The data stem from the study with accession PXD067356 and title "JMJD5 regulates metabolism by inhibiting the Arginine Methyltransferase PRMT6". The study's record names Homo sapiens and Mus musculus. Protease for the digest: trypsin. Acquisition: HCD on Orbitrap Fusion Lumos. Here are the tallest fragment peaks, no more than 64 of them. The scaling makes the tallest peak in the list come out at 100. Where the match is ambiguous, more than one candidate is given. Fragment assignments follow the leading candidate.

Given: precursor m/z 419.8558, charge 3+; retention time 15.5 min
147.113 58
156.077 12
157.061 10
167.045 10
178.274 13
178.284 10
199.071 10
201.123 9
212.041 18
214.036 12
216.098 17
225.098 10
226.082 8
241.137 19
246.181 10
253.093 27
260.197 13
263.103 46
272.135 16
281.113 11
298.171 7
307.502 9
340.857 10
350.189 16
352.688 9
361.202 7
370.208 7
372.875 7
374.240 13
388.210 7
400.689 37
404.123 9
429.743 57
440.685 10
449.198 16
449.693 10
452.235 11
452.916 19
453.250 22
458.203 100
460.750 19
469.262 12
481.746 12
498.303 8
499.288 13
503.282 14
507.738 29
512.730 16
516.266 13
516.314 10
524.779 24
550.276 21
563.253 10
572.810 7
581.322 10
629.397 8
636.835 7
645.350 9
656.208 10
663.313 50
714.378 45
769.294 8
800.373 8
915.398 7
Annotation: y(7)^2+ (458.203) | y(1) (147.113) | y(5) (663.313) | y(6)^2+ (400.689) | y(8)^2+ (507.738) | a(2) (216.098) | y(7)-H2O^2+ (449.198) | y(4) (503.282) | y(2) (260.197) | y(3) (374.240) | y(7)-NH3^2+ (449.693) | y(9)-H2O^2+ (563.253) | internal C(cam)EN (404.123) | b(2)-H2O (226.082) | y(6) (800.373) | y(7) (915.398)
Potential peptides:
1. NEVDHC(cam)ENLK 99%
PTMs: carbamidomethylation on C6 | Elemental formula: C50H80N16O20S | Calculated monoisotopic mass: 1256.5456 Da | Intensity explained: 36% | Backbone bonds with an ion: 8 of 9 | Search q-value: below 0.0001 | Neutral mass: 1256.546 Da